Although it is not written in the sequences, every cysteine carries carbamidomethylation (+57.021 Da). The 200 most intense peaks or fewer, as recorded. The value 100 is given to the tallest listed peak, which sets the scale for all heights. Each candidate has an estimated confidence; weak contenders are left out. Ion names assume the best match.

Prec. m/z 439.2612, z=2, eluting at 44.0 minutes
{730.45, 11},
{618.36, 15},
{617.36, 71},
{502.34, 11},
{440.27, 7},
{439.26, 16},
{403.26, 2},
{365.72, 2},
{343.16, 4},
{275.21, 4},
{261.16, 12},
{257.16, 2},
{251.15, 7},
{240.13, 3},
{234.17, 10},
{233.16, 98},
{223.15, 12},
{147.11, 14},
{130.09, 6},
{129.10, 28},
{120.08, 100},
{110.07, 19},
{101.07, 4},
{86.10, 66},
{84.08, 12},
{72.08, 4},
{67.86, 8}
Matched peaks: 147.11 -> y1, 275.21 -> y2, 403.26 -> y3, 502.34 -> y4, 617.36 -> y5, 730.45 -> y6, 365.72 -> y6 2+, 261.16 -> b2, 129.10 -> y1-H2O, 130.09 -> y1-NH3, 233.16 -> a2, 439.26 -> prec 2+, 257.16 -> internal-QK, 343.16 -> internal-DVQ, 72.08 -> immonium V, 84.08 -> immonium K-NH3, 86.10 -> immonium L/I, 101.07 -> immonium Q, 120.08 -> immonium F, 234.17 -> a2 M+1, 618.36 -> y5 M+1
Hits:
#1 FIDVQKK | uncertain
#2 FLDVQKK | uncertain
Neutral mass: 876.508 Da

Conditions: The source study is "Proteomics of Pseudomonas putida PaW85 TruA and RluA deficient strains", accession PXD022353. Organism of origin: Pseudomonas putida KT2440. Sample conditions: strain: PaW85 (KT2440 isogenic); material: whole cells; genotype: wild type; medium: M9 glucose + casamino acids; time: mid-log phase. Proteolysis was carried out with trypsin. Mass spectrometer used: LTQ Orbitrap XL.